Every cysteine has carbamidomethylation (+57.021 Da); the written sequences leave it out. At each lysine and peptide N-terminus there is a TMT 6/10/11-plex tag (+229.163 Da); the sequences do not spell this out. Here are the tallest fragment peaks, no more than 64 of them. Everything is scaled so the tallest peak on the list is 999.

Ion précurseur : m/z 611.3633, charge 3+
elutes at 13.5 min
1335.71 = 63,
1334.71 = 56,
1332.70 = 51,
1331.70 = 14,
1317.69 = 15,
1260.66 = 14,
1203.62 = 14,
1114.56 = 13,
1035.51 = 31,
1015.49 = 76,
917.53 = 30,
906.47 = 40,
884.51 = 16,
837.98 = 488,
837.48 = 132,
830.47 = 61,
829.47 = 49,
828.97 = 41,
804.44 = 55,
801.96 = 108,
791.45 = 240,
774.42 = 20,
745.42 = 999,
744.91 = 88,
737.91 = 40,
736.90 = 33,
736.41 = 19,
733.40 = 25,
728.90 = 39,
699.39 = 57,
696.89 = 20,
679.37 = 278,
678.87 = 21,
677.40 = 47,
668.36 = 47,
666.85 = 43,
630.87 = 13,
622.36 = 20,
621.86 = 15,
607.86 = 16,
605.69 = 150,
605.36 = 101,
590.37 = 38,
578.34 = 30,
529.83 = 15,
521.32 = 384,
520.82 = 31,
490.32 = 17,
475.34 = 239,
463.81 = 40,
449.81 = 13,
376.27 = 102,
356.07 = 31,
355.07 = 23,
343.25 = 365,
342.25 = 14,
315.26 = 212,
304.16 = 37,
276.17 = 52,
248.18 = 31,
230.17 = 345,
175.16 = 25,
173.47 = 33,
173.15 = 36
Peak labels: 376.27 [y1] | 475.34 [y2] | 590.37 [y3] | 677.40 [y4] | 791.45 [y5] | 906.47 [y6] | 1035.51 [y7] | 696.89 [y8++] | 745.42 [y9++] | 343.25 [b1] | 463.81 [b4++] | 521.32 [b5++] | 578.34 [b6++] | 621.86 [b7++] | 679.37 [b8++] | 728.90 [b9++] | 774.42 [y5-NH3] | 736.41 [y9-H2O++] | 736.90 [y9-NH3++] | 315.26 [a1] | 605.36 [p-H2O+++] | 605.69 [p-NH3+++] | 699.39 [int. PKED] | 230.17 [cleaved tag] | 622.36 [b7++ iso1]
Match: IPKEDNSDVK
Estimated confidence: 99%
PTMs: only the fixed ones
Elemental formula: C72[13C]12H141N16[15N]3O25
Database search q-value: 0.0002
From protein: Succinate dehydrogenase [ubiquinone] iron-sulfur subunit, mitochondrial (CTHT_0054850, G0SBU7)
Residues: 133-142
Taxon: Chaetomium thermophilum
Precursor neutral mass: 1831.068 Da
Order not fixed by the main ion series: none

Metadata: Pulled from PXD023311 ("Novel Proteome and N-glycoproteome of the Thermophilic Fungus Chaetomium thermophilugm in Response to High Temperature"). Sample from Thermochaetoides thermophila. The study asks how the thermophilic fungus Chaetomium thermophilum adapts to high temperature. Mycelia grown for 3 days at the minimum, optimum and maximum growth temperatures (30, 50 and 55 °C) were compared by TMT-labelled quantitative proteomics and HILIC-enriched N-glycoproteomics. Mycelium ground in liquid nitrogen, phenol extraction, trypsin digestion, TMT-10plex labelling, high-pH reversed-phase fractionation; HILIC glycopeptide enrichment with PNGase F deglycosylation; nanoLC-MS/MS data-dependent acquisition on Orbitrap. Proteins were digested with trypsin. The instrument was Q Exactive Plus, and the fragmentation method was HCD.